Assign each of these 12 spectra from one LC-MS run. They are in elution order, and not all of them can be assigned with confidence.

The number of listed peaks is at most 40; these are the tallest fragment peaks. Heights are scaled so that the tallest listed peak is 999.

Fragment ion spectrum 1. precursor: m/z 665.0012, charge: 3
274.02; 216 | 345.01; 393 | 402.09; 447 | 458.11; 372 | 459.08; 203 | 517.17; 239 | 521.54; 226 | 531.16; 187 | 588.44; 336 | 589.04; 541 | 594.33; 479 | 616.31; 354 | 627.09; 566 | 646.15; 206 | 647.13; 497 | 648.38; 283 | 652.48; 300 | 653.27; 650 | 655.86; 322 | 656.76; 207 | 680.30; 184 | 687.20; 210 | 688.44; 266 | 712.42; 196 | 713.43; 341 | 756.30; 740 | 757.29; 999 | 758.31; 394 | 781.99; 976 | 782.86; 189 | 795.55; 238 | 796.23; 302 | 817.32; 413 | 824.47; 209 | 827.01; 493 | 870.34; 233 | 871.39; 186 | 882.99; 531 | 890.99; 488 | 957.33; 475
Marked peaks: 345.01 y3; 402.09 y4; 517.17 y5; 521.54 y15^3; 531.16 b15^3; 589.04 y17^3; 616.31 y6; 627.09 y18^3; 653.27 b12^2; 680.30 b6; 687.20 y7; 713.43 y14^2; 781.99 y15^2; 796.23 b15^2; 817.32 y16^2; 824.47 b16^2 or y8; 882.99 y17^2
Ranked matches: {"INMAHLC[Carbamidomethyl]IAGSHAVN[Deamidated]GVAR picked at isotope +1": 0.90}
Observed mass: 1991.982 Da (M+1 peak)
Residues the ladder does not order: C7-H12, V17-R19

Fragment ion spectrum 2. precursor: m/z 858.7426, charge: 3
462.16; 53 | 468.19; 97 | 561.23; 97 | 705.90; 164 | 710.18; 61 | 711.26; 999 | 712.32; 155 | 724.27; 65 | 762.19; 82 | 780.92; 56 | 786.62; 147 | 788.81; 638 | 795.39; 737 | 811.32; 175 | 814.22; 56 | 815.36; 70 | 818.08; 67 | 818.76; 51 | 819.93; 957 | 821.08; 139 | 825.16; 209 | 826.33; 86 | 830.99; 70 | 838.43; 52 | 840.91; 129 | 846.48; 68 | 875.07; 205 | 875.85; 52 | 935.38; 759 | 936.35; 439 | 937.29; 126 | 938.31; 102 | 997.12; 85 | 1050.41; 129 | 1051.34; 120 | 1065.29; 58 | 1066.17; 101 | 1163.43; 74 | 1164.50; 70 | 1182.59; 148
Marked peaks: 462.16 y4; 468.19 y8^2; 561.23 y5; 705.90 b13^2; 710.18 b6; 724.27 y6; 762.19 b14^2; 786.62 y21^3; 811.32 b15-17^2 or b15-18^2; 819.93 b15^2; 825.16 b7; 826.33 b7 isotope; 838.43 y7; 875.07 y16^2; 935.38 y8; 936.35 y8 isotope; 997.12 y18^2; 1050.41 y9; 1065.29 y19^2
Ranked matches: {"TDLNHEN[Deamidated]LKGGDDLDPNYVLSSR picked at isotope +1": 0.90}
Observed mass: 2573.206 Da (M+1 peak)
Residues the ladder does not order: T1-D2, L3-N4, L8-D13, L20-R23

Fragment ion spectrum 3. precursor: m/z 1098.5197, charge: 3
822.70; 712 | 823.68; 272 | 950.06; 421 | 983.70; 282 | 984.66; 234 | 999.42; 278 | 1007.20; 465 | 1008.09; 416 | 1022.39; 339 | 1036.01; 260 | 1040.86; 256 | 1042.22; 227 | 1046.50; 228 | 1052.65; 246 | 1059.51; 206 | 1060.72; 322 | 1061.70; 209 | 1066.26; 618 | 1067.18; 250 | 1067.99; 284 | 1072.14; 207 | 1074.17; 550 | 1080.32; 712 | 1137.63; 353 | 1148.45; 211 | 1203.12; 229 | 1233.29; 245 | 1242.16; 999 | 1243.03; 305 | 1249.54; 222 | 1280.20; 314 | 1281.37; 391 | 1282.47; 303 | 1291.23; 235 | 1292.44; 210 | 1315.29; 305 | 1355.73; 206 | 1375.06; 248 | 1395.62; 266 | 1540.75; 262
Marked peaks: 983.70 y7; 1007.20 b18^2; 1052.65 y8-18; 1060.72 y27^3; 1233.29 y20-18^2; 1242.16 y20^2; 1355.73 y22^2; 1395.62 y11; 1540.75 y26^2
Ranked matches: {"LVEGLAQVPQGHC[Carbamidomethyl]EEHLDPLSIYC[Carbamidomethyl]EQDR picked at isotope +1": 0.25}
Observed mass: 3292.537 Da (M+1 peak)

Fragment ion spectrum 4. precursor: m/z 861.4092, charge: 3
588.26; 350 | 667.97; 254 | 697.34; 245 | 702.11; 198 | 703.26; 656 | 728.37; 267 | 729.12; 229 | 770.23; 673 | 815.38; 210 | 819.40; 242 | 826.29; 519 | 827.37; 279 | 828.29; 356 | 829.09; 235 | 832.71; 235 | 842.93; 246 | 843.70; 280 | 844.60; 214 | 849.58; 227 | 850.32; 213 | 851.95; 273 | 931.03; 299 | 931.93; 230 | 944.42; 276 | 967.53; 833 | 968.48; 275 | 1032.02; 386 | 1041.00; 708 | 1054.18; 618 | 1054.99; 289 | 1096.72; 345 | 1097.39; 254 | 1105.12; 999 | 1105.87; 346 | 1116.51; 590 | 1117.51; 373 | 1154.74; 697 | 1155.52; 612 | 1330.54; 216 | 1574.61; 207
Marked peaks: 729.12 y7; 770.23 y21^3; 826.29 y8; 827.37 y8 isotope; 849.58 b7; 967.53 y18^2; 1041.00 y19^2; 1105.12 y20^2; 1154.74 y21^2
Ranked matches: {"SWVQFNSNSQLMYGLPDSSHVGK picked at isotope +1": 0.70}
Observed mass: 2581.206 Da (M+1 peak)

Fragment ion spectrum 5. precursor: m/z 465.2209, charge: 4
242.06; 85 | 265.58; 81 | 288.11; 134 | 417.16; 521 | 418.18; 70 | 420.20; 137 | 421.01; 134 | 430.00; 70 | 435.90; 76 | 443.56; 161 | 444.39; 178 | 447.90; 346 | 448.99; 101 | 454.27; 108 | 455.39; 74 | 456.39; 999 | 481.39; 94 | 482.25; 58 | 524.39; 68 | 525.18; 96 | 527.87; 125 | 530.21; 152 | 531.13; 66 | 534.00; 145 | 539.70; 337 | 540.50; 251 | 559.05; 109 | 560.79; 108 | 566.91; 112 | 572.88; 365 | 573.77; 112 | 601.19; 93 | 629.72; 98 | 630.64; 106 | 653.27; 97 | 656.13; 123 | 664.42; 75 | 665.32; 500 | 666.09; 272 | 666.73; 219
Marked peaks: nothing assigned
Ranked matches: unidentified
Observed mass: 1856.854 Da

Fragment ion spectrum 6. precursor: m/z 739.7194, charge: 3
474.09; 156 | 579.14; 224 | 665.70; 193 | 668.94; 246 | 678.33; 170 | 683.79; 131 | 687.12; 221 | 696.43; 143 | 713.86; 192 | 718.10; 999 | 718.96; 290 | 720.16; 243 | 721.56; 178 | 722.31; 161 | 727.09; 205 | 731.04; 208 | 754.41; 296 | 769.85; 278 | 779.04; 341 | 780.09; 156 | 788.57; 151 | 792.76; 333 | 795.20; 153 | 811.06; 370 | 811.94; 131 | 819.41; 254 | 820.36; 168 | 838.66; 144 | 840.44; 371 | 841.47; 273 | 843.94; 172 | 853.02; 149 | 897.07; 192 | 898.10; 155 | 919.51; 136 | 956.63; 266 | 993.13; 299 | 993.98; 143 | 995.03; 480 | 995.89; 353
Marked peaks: nothing assigned
Ranked matches: no reliable match
Observed mass: 2216.136 Da

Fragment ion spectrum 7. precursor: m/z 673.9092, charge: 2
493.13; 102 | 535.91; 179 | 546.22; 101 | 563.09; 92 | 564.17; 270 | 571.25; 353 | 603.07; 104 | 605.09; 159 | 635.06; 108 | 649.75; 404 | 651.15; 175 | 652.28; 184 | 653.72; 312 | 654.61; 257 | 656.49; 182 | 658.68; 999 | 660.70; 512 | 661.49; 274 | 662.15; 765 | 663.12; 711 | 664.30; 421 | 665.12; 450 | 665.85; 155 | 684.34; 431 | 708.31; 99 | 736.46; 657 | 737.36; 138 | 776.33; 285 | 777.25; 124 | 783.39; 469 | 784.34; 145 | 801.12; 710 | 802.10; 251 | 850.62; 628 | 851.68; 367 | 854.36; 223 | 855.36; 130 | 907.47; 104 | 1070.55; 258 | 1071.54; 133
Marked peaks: 493.13 b4; 535.91 y10^2; 546.22 b5-18; 564.17 b5; 571.25 y5; 665.12 precursor-18^2; 684.34 y6; 776.33 b7; 777.25 b7 isotope; 783.39 y7; 784.34 y7 isotope; 854.36 y8; 1070.55 y10; 1071.54 y10 isotope
Ranked matches: {"YLCLAVLPLITK": 0.80}
Observed mass: 1345.804 Da

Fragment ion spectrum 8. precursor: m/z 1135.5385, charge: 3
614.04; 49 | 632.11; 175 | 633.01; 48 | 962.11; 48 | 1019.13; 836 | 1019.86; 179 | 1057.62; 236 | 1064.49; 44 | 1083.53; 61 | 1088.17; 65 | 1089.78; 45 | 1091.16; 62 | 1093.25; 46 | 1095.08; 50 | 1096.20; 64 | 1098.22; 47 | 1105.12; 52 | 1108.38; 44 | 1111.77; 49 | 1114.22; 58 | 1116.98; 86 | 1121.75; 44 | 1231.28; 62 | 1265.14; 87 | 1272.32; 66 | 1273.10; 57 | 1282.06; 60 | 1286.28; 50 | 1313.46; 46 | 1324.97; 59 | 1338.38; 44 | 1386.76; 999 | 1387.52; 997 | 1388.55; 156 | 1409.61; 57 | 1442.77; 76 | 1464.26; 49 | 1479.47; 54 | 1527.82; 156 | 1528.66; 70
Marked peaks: nothing assigned
Ranked matches: unidentified
Observed mass: 3403.594 Da

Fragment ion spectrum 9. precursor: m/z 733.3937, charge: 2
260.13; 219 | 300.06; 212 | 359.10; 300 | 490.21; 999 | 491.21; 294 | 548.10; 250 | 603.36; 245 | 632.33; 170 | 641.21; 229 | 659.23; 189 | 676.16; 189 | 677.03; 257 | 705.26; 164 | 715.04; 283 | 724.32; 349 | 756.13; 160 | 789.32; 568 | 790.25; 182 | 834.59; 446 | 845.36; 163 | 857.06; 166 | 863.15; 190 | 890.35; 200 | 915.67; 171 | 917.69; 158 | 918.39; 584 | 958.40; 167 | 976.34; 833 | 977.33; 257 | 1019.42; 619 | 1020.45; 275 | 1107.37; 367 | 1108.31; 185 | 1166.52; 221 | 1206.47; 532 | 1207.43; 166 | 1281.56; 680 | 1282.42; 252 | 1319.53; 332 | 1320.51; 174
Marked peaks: 260.13 y2; 300.06 b3; 359.10 y3; 490.21 y4; 491.21 y4 isotope; 548.10 b5; 603.36 y5; 632.33 y10-18^2; 641.21 y10^2; 659.23 b6-18; 724.32 precursor-18^2; 789.32 y6; 790.25 y6 isotope; 845.36 b7-18; 863.15 b7; 918.39 y7; 958.40 b8-18; 976.34 b8; 977.33 b8 isotope; 1019.42 y8; 1020.45 y8 isotope; 1107.37 b9; 1108.31 b9 isotope; 1166.52 y9; 1206.47 b10; 1207.43 b10 isotope; 1281.56 y10; 1282.42 y10 isotope; 1319.53 b11; 1320.51 b11 isotope
Ranked matches: {"ALDFTQ[Deamidated]WLMVLK": 0.98}
Observed mass: 1464.773 Da
Residues the ladder does not order: A1-L2

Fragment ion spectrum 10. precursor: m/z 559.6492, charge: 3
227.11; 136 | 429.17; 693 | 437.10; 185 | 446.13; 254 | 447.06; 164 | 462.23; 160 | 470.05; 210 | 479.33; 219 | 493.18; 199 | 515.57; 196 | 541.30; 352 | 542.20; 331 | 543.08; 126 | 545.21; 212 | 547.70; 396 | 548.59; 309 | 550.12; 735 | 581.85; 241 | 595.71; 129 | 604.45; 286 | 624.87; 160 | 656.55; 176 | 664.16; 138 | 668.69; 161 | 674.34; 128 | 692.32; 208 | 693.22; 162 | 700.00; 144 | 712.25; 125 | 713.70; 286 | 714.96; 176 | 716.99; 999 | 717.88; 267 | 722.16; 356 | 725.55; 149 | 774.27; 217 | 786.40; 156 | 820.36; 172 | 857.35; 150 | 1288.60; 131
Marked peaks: 227.11 b2; 429.17 b8^2; 446.13 y8^2; 462.23 y4; 493.18 b9^2; 624.87 y11-18^2; 674.34 y6-18; 692.32 y6; 716.99 y13-18^2; 786.40 b7; 820.36 y7; 857.35 b8
Ranked matches: {"ILLAN[Deamidated]FLAQTEALMK": 0.65}
Observed mass: 1675.926 Da

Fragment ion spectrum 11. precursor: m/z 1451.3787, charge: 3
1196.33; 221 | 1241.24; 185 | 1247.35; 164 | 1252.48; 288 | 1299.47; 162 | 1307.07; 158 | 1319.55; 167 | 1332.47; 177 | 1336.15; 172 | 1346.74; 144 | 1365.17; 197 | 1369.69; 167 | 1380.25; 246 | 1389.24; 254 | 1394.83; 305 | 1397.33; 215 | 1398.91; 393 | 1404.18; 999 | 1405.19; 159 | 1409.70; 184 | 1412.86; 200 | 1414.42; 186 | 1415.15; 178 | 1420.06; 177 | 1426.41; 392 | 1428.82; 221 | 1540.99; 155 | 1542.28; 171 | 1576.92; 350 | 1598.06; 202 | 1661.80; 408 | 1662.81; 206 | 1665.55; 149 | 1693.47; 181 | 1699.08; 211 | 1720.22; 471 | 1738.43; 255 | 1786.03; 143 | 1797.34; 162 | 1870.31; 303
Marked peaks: 1241.24 y21^2; 1404.18 y36^3; 1598.06 y27^2; 1661.80 y29^2; 1797.34 b32^2
Ranked matches: {"AAPFNNWLDGAIEDLQDVWLVHSVEETQSLLTAHEQFK picked at isotope +1": 0.25, "AAPFN[Deamidated]NWLDGAIEDLQDVWLVHSVEETQSLLTAHEQFK": 0.10, "AAPFNN[Deamidated]WLDGAIEDLQDVWLVHSVEETQSLLTAHEQFK": 0.10}
Observed mass: 4351.114 Da (M+1 peak)

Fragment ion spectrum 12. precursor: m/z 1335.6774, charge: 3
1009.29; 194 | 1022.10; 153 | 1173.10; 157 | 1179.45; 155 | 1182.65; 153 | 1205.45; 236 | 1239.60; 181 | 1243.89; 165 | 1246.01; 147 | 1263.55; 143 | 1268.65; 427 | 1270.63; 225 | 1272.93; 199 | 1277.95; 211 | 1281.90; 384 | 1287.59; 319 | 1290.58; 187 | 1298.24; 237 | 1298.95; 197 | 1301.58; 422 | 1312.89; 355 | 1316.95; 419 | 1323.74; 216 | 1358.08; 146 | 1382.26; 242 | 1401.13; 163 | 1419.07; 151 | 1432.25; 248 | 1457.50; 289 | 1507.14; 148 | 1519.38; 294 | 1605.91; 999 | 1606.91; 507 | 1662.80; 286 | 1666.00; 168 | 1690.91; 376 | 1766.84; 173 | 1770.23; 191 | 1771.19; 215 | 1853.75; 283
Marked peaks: 1268.65 y35^3 or b26-18^2; 1290.58 b15; 1301.58 y22^2; 1316.95 y37^3; 1323.74 y11; 1358.08 y23^2; 1605.91 y28^2; 1662.80 y29^2; 1770.23 y32^2; 1853.75 y34^2
Ranked matches: {"GSGPPAGSALPIEGVILSLQDLIGYFEPPSEELQ[Deamidated]HEEK": 0.40, "GSGPPAGSALPIEGVILSLQ[Deamidated]DLIGYFEPPSEELQHEEK": 0.10}
Too few site-determining ions to place the modification firmly.
Observed mass: 4004.010 Da

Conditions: Proteins were digested with trypsin. Fragmentation type: CID. Expect fragment mass errors of up to 0.5 m/z.